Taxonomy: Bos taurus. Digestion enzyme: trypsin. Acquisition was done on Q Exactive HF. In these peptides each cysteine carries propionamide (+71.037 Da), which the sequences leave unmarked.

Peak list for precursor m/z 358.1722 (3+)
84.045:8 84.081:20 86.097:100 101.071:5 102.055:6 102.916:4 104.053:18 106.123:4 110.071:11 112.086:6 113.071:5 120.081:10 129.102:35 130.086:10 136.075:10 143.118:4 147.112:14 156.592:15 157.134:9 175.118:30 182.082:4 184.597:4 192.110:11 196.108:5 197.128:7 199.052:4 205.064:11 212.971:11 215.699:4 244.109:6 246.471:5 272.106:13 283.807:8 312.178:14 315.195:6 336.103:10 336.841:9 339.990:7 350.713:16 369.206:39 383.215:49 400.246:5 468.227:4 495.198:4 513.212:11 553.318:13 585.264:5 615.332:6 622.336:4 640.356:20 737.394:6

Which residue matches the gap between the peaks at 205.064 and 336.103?
Taking the difference yields 131.039, in agreement with methionine (M), residue mass 131.040.

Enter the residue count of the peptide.
A total of 10 residues.

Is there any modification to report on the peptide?
Yes. Reportable: oxidation on M1.

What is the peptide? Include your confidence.
M(ox)GMPSGLAHR (0.90); or MGM(ox)PSGLAHR (0.05)
The doubt is over which residue is modified.

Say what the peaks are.
86.097 (immonium L/I), 104.053 (immonium M), 110.071 (immonium H), 112.086 (immonium R-17), 156.592 (y(2)(2+)), 175.118 (y(1)), 192.110 (y(3)(2+)), 205.064 (b(2)), 272.106 (b(3)-64), 312.178 (y(2)), 336.103 (b(3)), 336.841 (precursor-64(3+)), 369.206 (y(7)(2+)), 383.215 (y(3)), 513.212 (b(6)-64), 553.318 (y(5)), 622.336 (y(6)-18), 640.356 (y(6)), 737.394 (y(7))

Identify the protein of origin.
Pyrroline-5-carboxylate reductase 3 (PYCR3, Q58D08), residues 200 to 209.

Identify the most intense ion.
That peak, m/z 86.097, is immonium L/I: the immonium ion of leucine or isoleucine.